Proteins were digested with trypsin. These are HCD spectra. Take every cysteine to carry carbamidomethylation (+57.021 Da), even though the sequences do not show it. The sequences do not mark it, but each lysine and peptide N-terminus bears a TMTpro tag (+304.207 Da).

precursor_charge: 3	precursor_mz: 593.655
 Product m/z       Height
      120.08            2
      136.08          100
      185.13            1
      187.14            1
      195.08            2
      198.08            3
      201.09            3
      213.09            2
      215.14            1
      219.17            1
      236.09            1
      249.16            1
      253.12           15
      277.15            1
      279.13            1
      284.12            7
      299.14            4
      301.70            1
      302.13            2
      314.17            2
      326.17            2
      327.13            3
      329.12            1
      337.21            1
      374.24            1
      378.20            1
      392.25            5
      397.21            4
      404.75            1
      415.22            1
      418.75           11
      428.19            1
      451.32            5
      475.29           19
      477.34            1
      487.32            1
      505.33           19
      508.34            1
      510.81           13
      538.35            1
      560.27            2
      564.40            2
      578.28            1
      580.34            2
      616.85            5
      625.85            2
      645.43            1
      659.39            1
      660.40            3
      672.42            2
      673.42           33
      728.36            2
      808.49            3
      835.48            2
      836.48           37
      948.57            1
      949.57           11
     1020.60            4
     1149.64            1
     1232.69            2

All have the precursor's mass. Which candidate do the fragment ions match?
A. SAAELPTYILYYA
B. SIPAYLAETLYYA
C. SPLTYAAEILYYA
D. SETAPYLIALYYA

B, peptide SIPAYLAETLYYA.

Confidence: near certain
Marked peaks: immonium Y = 136.08 | LA internal = 185.13 | TL-CO internal = 187.14 | AE internal = 201.09 | TL internal = 215.14 | YL-CO internal = 249.16 | y_2 = 253.12 | YL internal = 277.15 | AET-H2O internal = 284.12 | YY-CO internal = 299.14 | AET internal = 302.13 | LAE internal = 314.17 | YY internal = 327.13 | TLY internal = 378.20 | b_1 = 392.25 | LAET internal = 415.22 | a_2 = 477.34 | b_2-H2O = 487.32 | b_2 = 505.33 | a_4 = 645.43 | b_4 = 673.42 | a_5 = 808.49 | b_5 = 836.48 | b_6 = 949.57 | b_7 = 1020.60 | b_8 = 1149.64 | b_9-H2O = 1232.69